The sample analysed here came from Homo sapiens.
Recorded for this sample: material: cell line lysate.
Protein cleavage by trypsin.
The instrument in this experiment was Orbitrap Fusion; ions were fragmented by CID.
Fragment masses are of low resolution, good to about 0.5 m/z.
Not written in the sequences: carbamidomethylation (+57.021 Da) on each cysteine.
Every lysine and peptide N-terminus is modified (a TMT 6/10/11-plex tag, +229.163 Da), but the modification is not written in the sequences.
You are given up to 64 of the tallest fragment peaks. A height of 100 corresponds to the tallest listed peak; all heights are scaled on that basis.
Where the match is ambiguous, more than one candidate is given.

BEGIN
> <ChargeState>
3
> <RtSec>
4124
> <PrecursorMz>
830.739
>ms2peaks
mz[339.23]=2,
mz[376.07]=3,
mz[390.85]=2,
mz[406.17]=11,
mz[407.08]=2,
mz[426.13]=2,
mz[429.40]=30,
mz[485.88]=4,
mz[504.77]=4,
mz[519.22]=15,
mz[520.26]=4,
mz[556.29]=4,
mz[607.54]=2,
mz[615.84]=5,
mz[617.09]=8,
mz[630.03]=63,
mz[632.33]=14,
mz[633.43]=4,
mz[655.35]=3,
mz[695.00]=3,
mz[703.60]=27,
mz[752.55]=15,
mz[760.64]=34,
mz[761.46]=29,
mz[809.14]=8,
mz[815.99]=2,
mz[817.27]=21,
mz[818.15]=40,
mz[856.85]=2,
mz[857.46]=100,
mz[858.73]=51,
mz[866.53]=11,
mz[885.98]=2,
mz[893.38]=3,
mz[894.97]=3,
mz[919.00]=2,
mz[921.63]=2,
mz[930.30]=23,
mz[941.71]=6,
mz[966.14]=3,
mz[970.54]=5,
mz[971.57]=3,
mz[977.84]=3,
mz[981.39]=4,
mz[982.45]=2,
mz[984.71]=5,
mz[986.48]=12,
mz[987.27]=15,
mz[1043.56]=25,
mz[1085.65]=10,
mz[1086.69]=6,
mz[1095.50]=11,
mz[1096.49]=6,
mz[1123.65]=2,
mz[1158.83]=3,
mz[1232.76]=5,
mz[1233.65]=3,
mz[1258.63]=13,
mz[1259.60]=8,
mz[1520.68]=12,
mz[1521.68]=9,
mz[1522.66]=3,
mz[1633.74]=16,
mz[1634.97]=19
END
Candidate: YYFYDNYFDLPGALLCAR
Probability: 0.99
Modified residues: only the fixed ones | Monoisotopic mass: 2489.1929 Da | Bond coverage: 11 of 17 | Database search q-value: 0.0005 | Observed mass: 2489.195 Da
Marked peaks: [(406.17, "y3 +CAR"), (519.22, "y4 +L"), (632.33, "y5 +L"), (857.46, "y8 +PGA"), (429.40, "y8(2+)"), (970.54, "y9 +L"), (485.88, "y9(2+)"), (1085.65, "y10 +D"), (1232.76, "y11 +F"), (617.09, "y11(2+)"), (556.29, "b2 +YY"), (866.53, "b4 +FY"), (981.39, "b5 +D"), (1095.50, "b6 +N"), (1258.63, "b7 +Y"), (630.03, "b7(2+)"), (1520.68, "b9 +FD"), (1633.74, "b10 +L"), (817.27, "b10(2+)"), (930.30, "b13(2+) +PGA"), (986.48, "b14(2+) +L"), (703.60, "y6 or b8(2+)"), (760.64, "b9(2+) or y7"), (407.08, "y3+i"), (520.26, "y4+i"), (633.43, "y5+i"), (971.57, "y9+i"), (982.45, "b5+i"), (1086.69, "y10+i"), (1096.49, "b6+i"), (1233.65, "y11+i"), (1259.60, "b7+i"), (1521.68, "b9+i")]